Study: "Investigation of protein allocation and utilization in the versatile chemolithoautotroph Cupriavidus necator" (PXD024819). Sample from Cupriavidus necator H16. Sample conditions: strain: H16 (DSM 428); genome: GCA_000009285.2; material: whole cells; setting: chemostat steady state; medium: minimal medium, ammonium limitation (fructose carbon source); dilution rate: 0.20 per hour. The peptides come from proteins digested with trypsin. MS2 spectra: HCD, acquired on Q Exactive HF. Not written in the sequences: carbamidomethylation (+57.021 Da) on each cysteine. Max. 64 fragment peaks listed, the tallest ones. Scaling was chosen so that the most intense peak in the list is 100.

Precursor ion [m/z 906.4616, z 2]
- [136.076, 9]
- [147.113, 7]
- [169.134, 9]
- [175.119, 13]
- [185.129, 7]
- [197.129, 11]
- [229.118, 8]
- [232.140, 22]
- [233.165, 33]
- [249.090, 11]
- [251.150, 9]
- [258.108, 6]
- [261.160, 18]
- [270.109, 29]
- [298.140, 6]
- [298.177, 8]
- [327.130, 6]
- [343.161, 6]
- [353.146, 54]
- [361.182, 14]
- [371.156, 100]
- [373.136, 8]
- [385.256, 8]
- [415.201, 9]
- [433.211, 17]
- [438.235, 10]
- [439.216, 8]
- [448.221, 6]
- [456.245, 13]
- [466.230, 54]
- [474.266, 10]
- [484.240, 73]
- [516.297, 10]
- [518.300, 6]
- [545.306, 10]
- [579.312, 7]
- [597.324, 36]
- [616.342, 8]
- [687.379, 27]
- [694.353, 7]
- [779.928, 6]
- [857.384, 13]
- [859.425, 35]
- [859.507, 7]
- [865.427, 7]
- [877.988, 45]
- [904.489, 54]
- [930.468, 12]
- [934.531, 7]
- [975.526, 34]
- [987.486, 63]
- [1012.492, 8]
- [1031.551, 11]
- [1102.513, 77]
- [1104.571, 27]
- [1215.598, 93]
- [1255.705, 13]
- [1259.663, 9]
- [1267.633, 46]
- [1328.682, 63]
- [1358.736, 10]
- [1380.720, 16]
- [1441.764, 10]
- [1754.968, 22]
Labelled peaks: 175.119 y1; 185.129 internal AI; 229.118 internal ID; 232.140 y2; 258.108 internal DAA; 270.109 b2; 343.161 a3; 353.146 b3-H2O; 361.182 y3; 371.156 b3; 456.245 a4; 466.230 b4-H2O; 474.266 y4; 484.240 b4; 545.306 y5; 579.312 b5-H2O; 597.324 b5; 616.342 y6; 687.379 y7; 859.425 y9; 865.427 b8-NH3; 930.468 y10; 987.486 y11; 1102.513 y12; 1215.598 y13; 1328.682 y14; 1441.764 y15
Putative peptide: [+26.0157]-ENTIIIDGAGDAAAIEGR (confidence 90%)
Modified residues: an acetaldehyde adduct on the N-terminus; Calculated monoisotopic mass: 1810.9061 Da; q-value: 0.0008; Organism: Cupriavidus necator; Neutral mass: 1810.909 Da; Residues whose order the peaks leave open: E1-N2, G10-D11